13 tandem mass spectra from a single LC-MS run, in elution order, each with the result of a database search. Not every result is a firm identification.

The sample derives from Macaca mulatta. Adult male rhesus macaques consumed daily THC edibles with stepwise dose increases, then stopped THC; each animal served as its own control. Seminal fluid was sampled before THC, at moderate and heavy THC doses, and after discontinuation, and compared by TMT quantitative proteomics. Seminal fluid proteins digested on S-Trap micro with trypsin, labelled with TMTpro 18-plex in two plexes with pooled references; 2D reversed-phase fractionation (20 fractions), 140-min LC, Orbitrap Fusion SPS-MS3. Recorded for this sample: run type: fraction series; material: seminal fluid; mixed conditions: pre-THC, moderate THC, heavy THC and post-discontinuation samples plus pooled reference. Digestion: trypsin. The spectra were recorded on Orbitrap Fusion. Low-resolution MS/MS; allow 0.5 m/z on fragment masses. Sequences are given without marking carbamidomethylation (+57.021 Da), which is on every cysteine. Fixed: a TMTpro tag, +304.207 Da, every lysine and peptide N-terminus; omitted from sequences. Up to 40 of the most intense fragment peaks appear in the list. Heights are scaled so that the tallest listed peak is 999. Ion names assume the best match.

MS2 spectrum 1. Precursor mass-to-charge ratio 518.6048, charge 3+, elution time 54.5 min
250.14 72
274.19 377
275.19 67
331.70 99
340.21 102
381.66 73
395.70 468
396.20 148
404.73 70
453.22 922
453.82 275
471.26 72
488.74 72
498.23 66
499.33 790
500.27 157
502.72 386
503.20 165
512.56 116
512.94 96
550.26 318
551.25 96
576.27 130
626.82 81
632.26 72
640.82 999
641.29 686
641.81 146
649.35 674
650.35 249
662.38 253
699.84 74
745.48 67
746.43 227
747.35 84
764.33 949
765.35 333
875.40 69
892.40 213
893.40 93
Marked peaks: 274.19 y2 +VR, 550.26 y4 +FE, 649.35 y5 +V, 764.33 y6 +N(+0.98), 892.40 y7 +Q, 499.33 b2 +GH, 250.14 b2^2, 662.38 b3 +Y, 331.70 b3^2, 395.70 b4^2 +Q, 453.22 b5^2 +N(+0.98), 502.72 b6^2 +V, 576.27 b7^2 +F, 640.82 b8^2 +E, 875.40 y7-NH3, 471.26 a2, 512.56 prec-H2O^3, 500.27 b2+i, 551.25 y4+i, 650.35 y5+i, 765.35 y6+i, 893.40 y7+i
ID: GHYQN(+0.98)VFEVR (98%)
Theoretical neutral mass: 1552.7959 Da
Neutral mass: 1552.793 Da
Order not fixed by the main ion series: G1-H2, V9-R10

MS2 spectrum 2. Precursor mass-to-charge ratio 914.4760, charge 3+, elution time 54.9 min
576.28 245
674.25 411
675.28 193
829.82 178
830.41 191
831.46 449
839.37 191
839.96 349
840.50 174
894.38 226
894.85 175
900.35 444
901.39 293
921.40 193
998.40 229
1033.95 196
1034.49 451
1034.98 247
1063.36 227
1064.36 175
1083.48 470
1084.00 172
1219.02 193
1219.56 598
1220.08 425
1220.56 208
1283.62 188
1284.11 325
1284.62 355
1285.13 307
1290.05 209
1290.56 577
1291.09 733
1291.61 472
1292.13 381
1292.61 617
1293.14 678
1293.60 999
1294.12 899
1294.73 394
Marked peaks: 674.25 y6, 900.35 y8 +PE, 1063.36 y9 +Y, 829.82 y11^2 +YK, 894.38 y12^2 +E, 1083.48 y15^2 +ITY, 576.28 b2 +RD, 839.96 b8^2, 921.40 b9^2 +Y, 1034.49 b11^2 +PE, 1219.56 b15^2, 1284.11 b16^2 +E, 675.28 y6+i, 901.39 y8+i, 1064.36 y9+i
ID: RDITYEYKYPEGSPEER isolated at M+1 (99%)
Theoretical neutral mass: 2739.4001 Da
Neutral mass: 2740.406 Da (M+1 peak)
Order not fixed by the main ion series: R1-D2, I3-Y5, Y7-K8, P10-E11, G12-E15

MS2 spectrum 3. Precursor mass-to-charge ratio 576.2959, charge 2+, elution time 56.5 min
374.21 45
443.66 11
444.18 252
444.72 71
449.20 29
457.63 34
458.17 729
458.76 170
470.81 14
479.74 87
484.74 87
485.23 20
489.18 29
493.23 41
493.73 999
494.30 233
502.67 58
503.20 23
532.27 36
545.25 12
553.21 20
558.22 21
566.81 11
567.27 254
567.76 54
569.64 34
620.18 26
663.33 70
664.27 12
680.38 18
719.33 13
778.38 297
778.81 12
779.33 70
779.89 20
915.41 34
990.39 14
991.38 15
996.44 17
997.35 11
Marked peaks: 374.21 y3 +HAF, 489.18 y4 +D, 620.18 y5 +M, 532.27 b2 +QV, 663.33 b3 +M, 778.38 b4 +D, 915.41 b5 +H, 458.17 b5^2, 493.73 b6^2 +A, 484.74 b6-H2O^2, 567.27 prec-H2O^2, 664.27 b3+i
ID: QVMDHAF (99%)
Theoretical neutral mass: 1150.5766 Da
Neutral mass: 1150.577 Da
Order not fixed by the main ion series: Q1-V2

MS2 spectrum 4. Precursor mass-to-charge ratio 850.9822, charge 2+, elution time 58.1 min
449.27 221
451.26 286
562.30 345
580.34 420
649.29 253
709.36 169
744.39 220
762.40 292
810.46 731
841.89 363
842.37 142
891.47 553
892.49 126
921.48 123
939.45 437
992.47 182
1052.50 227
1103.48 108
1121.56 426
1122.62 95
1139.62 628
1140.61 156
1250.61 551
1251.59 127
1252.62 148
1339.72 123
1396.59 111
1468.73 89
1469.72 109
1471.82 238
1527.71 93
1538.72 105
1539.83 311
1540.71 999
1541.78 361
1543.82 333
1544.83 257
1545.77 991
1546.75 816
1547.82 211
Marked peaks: 451.26 y1 +K, 580.34 y2 +E, 709.36 y3 +E, 810.46 y4 +T, 939.45 y5 +Q(+0.98), 1052.50 y6 +I, 1139.62 y7 +S, 1252.62 y8 +I, 1339.72 y9 +S, 449.27 b2 +GS, 562.30 b3 +I, 649.29 b4 +S, 762.40 b5 +I, 891.47 b6 +Q(+0.98), 992.47 b7 +T, 1121.56 b8 +E, 1250.61 b9 +E, 921.48 y5-H2O, 744.39 b5-H2O, 1103.48 b8-H2O, 841.89 prec-H2O^2, 892.49 b6+i, 1122.62 b8+i, 1140.61 y7+i, 1251.59 b9+i
ID: GSISIQ(+0.98)TEEK (99%)
Theoretical neutral mass: 1699.9489 Da
Neutral mass: 1699.950 Da
Order not fixed by the main ion series: none

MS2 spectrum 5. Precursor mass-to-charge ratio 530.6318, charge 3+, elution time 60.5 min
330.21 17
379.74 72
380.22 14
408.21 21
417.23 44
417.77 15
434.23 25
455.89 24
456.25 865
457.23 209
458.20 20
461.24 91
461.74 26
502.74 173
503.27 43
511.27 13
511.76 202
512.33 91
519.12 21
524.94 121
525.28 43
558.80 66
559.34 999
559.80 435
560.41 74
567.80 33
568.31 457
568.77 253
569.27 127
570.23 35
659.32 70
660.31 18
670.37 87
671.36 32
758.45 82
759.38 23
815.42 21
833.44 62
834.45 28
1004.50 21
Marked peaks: none
ID: no reliable match
Neutral mass: 1588.874 Da

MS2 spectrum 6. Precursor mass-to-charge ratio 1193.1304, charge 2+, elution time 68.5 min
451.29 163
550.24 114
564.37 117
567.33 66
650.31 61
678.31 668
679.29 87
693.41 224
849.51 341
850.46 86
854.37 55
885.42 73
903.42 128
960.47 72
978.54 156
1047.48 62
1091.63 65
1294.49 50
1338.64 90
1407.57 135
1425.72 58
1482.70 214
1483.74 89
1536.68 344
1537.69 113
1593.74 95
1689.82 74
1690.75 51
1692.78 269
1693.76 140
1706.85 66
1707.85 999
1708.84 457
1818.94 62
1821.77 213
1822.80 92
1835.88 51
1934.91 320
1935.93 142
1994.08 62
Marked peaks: 564.37 y2 +IK, 693.41 y3 +E, 849.51 y5 +GV, 978.54 y6 +E, 1091.63 y7 +L, 1338.64 y9 +CS, 1425.72 y10 +S, 1482.70 y11 +G, 1707.85 y13 +PQ, 854.37 y13^2, 1835.88 y14 +Q, 1994.08 y16 +SA, 550.24 b3 +SSA, 678.31 b4 +Q, 903.42 b6 +PQ, 960.47 b7 +G, 1047.48 b8 +S, 1294.49 b10 +CS, 1407.57 b11 +L, 1536.68 b12 +E, 1593.74 b13 +G, 1692.78 b14 +V, 1821.77 b15 +E, 1934.91 b16 +I, 1689.82 y13-H2O, 1818.94 y14-NH3, 885.42 b6-H2O, 650.31 a4, 451.29 y1 or a2, 679.29 b4+i, 850.46 y5+i, 1483.74 y11+i, 1537.69 b12+i, 1693.76 b14+i, 1708.84 y13+i, 1822.80 b15+i, 1935.93 b16+i
ID: SSAQPQGSCSLEGVEIK (99%)
Theoretical neutral mass: 2384.2503 Da
Neutral mass: 2384.246 Da
Order not fixed by the main ion series: S2-A3, P5-Q6, C9-S10

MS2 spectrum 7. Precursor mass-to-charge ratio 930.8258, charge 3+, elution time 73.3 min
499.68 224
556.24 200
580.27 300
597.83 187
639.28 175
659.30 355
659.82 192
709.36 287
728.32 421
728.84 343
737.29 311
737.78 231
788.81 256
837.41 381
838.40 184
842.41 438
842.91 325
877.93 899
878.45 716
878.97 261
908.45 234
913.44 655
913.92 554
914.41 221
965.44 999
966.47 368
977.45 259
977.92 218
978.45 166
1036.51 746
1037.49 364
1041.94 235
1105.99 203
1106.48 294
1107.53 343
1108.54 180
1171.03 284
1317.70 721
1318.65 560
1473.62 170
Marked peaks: 580.27 y2 +EK, 709.36 y3 +Q(+0.98), 837.41 y4 +Q, 908.45 y5 +A, 965.44 y6 +G, 1036.51 y7 +A, 1107.53 y8 +A, 1317.70 y10 +PL, 659.30 y10^2, 499.68 b7^2, 556.24 b8^2 +L, 1473.62 b11 +TTC, 737.29 b11^2, 842.41 b13^2 +PL, 877.93 b14^2 +A, 913.44 b15^2 +A, 977.45 b17^2 +GA, 1041.94 b18^2 +Q, 1106.48 b19^2 +Q(+0.98), 1171.03 b20^2 +E, 728.32 b11-H2O^2, 838.40 y4+i, 966.47 y6+i, 1037.49 y7+i, 1108.54 y8+i, 1318.65 y10+i
ID: VAGDHVDLTTCPLAAGAQQ(+0.98)EK (80%) / VAGDHVDLTTCPLAAGAQ(+0.98)QEK (15%)
Too few site-determining ions to place the modification firmly.
Neutral mass: 2789.456 Da

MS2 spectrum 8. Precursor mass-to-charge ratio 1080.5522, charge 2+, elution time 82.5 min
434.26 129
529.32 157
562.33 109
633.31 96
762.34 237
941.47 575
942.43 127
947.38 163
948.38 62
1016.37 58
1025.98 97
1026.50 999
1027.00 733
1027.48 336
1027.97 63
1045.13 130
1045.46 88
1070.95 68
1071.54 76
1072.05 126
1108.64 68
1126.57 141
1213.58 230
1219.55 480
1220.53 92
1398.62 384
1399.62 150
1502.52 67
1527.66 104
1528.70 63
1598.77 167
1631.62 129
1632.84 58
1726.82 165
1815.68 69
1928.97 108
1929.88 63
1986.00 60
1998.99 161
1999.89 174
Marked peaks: 529.32 y5, 941.47 y8 +PWE, 1126.57 y10 +GQ, 1213.58 y11 +S, 1398.62 y13 +GQ, 1527.66 y14 +E, 1598.77 y15 +A, 1726.82 y16 +Q, 434.26 b1 +Q(+0.98), 562.33 b2 +Q, 633.31 b3 +A, 762.34 b4 +E, 947.38 b6 +GQ, 1219.55 b9 +SGQ, 1502.52 b11 +PW, 1631.62 b12 +E, 1815.68 b14 +LA, 1928.97 b15 +L, 1986.00 b16 +G, 1108.64 y10-H2O, 1016.37 b7-H2O, 1071.54 prec-H2O^2, 942.43 y8+i, 948.38 b6+i, 1220.53 b9+i, 1399.62 y13+i, 1528.70 y14+i, 1929.88 b15+i
ID: Q(+0.98)QAEGQSGQPWELALGR (99%)
Theoretical neutral mass: 2159.0932 Da
Neutral mass: 2159.090 Da
Order not fixed by the main ion series: G5-Q6, G8-Q9, P10-W11, L13-A14

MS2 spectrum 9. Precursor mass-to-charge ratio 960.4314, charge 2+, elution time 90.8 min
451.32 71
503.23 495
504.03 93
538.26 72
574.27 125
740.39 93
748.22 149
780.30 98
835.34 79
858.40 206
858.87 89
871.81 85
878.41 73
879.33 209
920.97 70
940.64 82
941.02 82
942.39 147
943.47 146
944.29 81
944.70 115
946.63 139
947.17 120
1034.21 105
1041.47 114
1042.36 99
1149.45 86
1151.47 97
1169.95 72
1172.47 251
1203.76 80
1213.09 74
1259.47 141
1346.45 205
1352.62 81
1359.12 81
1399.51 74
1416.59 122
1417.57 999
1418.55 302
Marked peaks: 503.23 y4, 574.27 y5 +A, 879.33 y8 +MSS, 1042.36 y9 +Y, 878.41 b5, 1041.47 b6 +Y, 1172.47 b7 +M, 1259.47 b8 +S, 1346.45 b9 +S, 1417.57 b10 +A, 1399.51 b10-H2O, 748.22 y7 or b4-NH3, 1418.55 b10+i
ID: CGENLYMSSAPNSW (90%)
Theoretical neutral mass: 1918.8514 Da
Neutral mass: 1918.848 Da
Order not fixed by the main ion series: C1-L5, P11-W14

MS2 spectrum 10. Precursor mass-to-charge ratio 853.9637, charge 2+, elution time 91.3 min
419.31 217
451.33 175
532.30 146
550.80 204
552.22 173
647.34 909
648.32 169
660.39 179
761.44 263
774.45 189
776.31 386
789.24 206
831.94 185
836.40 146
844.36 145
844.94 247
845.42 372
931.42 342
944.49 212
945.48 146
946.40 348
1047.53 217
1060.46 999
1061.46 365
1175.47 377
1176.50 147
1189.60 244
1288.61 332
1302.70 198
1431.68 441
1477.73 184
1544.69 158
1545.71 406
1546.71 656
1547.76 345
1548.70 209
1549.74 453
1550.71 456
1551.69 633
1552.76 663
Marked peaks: 660.39 y6, 761.44 y7 +T, 931.42 y9 +AV, 1060.46 y10 +Q(+0.98), 1175.47 y11 +D, 1288.61 y12 +I, 419.31 b1 +N, 532.30 b2 +I, 647.34 b3 +D, 776.31 b4 +Q(+0.98), 946.40 b6 +AV, 1047.53 b7 +T, 1189.60 b9 +AA, 1302.70 b10 +L, 1431.68 b11 +E, 844.94 prec-H2O^2, 648.32 b3+i, 1061.46 y10+i, 1176.50 y11+i
ID: NIDQ(+0.98)AVTAALETR (99%)
Theoretical neutral mass: 1705.9171 Da
Neutral mass: 1705.913 Da
Order not fixed by the main ion series: A5-V6, T12-R13

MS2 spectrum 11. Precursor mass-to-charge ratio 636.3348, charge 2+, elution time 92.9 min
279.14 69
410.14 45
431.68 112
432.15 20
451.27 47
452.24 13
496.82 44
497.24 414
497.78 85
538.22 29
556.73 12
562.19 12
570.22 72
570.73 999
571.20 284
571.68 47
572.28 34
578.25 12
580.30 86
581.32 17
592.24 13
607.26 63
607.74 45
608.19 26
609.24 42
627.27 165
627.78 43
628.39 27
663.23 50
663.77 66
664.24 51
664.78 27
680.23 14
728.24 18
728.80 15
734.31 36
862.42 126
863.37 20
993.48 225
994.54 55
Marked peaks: 279.14 y2 +FL, 410.14 y3 +M, 538.22 y5 +GA, 609.24 y6 +A, 592.24 b3 +GTE, 663.23 b4 +A, 734.31 b5 +A, 862.42 b7 +GA, 993.48 b8 +M, 627.27 prec-H2O^2, 863.37 b7+i, 994.54 b8+i
ID: GTEAAGAMFL (99%)
Theoretical neutral mass: 1270.6552 Da
Neutral mass: 1270.655 Da
Order not fixed by the main ion series: G1-E3, G6-A7, F9-L10

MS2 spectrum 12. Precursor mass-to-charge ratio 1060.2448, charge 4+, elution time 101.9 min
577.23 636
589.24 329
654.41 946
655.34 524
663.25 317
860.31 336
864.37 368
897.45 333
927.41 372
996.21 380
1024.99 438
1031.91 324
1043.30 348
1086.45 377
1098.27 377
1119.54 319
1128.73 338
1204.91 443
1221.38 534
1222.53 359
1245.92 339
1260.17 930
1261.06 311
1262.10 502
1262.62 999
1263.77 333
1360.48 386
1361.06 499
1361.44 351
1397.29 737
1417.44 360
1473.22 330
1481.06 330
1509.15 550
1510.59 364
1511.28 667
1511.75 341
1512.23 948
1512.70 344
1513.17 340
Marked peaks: 577.23 y5, 1086.45 y10, 1245.92 y21^2, 1361.06 y23^2 +ND, 1417.44 y24^2 +L, 1481.06 y25^2 +Q, 663.25 b3 +NED, 927.41 b5 +YT, 589.24 b7^2 +IH, 1119.54 b16^2
ID: NEDYTIHVQLNDYVDIICPHYEDHSVADAAMER isolated at M+1 (80%) / NEDYTIHVQLN(+0.98)DYVDIICPHYEDHSVADAAMER (5%)
The extra dalton could be deamidation or an isotope peak.
Neutral mass: 4236.950 Da (M+1 peak)

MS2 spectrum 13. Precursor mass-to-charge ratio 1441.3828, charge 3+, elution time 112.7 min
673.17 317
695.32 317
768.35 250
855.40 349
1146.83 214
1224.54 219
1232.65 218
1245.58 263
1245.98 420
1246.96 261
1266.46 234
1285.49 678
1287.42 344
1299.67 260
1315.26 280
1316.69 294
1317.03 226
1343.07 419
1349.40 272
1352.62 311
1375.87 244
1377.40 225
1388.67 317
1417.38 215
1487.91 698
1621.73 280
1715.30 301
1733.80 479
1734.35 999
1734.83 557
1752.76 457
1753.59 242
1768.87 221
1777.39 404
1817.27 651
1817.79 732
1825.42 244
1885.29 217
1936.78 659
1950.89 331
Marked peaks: 1232.65 y8, 1388.67 y9 +R, 1285.49 y19^2, 1343.07 y20^2 +D, 1621.73 y25^2, 1733.80 y27^2 +PQ, 1777.39 y28^2 +S, 1885.29 y30^2 +SQ, 768.35 b4, 855.40 b5 +S, 1266.46 b9, 1752.76 b13, 1715.30 b27^2, 1734.83 b13-H2O, 1753.59 b13+i
ID: TFSQSPQGEEELDVEFLMEETSDRPENLITNK isolated at M+1 (80%) / TFSQSPQGEEELDVEFLMEETSDRPENLITN(+0.98)K (10%)
The extra dalton could be deamidation or an isotope peak.
Neutral mass: 4321.127 Da (M+1 peak)